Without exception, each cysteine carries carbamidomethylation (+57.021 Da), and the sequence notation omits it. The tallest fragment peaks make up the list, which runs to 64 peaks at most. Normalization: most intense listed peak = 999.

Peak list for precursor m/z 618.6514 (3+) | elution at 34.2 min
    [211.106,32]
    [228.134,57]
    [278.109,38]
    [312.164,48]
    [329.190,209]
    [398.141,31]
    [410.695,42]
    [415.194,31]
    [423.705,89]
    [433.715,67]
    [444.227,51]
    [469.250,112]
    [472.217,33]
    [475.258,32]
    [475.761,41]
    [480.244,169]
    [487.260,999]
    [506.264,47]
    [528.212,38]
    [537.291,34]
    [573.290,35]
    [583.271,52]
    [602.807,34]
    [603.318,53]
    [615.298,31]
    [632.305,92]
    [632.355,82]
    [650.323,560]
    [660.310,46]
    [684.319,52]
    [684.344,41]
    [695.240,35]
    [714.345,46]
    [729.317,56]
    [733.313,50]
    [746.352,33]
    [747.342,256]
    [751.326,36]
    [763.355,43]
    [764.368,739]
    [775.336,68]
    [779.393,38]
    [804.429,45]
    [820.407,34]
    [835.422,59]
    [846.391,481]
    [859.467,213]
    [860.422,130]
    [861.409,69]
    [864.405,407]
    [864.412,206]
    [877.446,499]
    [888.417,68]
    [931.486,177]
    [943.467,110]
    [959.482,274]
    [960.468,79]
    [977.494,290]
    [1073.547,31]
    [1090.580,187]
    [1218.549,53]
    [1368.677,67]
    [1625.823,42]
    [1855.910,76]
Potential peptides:
1. LDKDYQTILNYGTPGR (very strong)
Modified residues: none
Monoisotopic mass: 1852.9319 Da
Error: +0.2 ppm
Bonds covered: 8 of 15
From protein: Vitamin B12 receptor (CCNA_01826, A0A0H3C7I0)
Residues: 625-640
Organism: Caulobacter vibrioides
Precursor neutral mass: 1852.932 Da
What each peak is: 211.106 b2-H2O, 228.134 internal-LN, 312.164 y3-NH3, 329.190 y3, 423.705 b7-H2O 2+, 469.250 y5-H2O, 480.244 b8-H2O 2+, 487.260 y5, 537.291 y10-H2O 2+, 602.807 b10 2+, 632.305 y6-H2O, 650.323 y6, 684.344 b11 2+, 746.352 y7-H2O, 747.342 y7-NH3, 763.355 b6, 764.368 y7, 846.391 b7-H2O, 860.422 y8-NH3, 864.412 b7, 877.446 y8, 959.482 b8-H2O, 960.468 b8-NH3, 977.494 b8, 1073.547 b9-NH3, 1090.580 b9, 1625.823 y14

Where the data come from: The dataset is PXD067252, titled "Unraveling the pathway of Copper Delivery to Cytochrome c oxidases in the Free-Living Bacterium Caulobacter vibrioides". Sample origin: Caulobacter vibrioides NA1000. Sample details: strain: NA1000; material: whole cells. Cleaved with trypsin. Run on timsTOF Pro.